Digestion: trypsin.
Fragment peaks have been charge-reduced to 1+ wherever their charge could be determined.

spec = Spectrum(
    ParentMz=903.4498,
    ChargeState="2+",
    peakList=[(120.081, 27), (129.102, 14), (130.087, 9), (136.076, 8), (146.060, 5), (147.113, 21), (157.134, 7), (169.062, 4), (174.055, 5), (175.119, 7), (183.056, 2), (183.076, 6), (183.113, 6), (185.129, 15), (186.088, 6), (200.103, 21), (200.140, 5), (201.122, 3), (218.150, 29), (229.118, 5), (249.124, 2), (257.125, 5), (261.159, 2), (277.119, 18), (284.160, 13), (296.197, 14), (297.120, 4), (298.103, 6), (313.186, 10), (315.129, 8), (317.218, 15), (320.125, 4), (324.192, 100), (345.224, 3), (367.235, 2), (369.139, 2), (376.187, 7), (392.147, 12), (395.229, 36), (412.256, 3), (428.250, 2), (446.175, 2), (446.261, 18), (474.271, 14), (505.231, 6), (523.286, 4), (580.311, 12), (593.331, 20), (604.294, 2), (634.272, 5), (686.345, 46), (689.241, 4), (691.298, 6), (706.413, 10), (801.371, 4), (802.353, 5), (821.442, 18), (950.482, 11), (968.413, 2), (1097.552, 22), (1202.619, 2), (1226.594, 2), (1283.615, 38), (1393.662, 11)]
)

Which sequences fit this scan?
(pyro)-QVLAQGEFEDLFEVAK
Chance of being right: 99%

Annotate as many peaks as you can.
y1 147.113
y2 218.150
y3 317.218
y4 446.261
y5 593.331
y6 706.413
y7 821.442
y8 950.482
y9 1097.552
y10 1226.594
y11 1283.615
b3 324.192
b4 395.229
b5 523.286
b6 580.311
y1-H2O 129.102
y1-NH3 130.087
y2-H2O 200.140
y2-NH3 201.122
y4-H2O 428.250
y12-H2O 1393.662
a2 183.113
a3 296.197
a4 367.235
LA-CO internal 157.134
LA internal 185.129
QG internal 186.088
AQ internal 200.103
DL internal 229.118
EF-CO internal 249.124
AQG internal 257.125
LF internal 261.159
EF internal 277.119
QGE-H2O internal 297.120
LAQ internal 313.186
QGE internal 315.129
DLF internal 376.187
FED internal 392.147
VLAQ internal 412.256
FEDL internal 505.231
imm F 120.081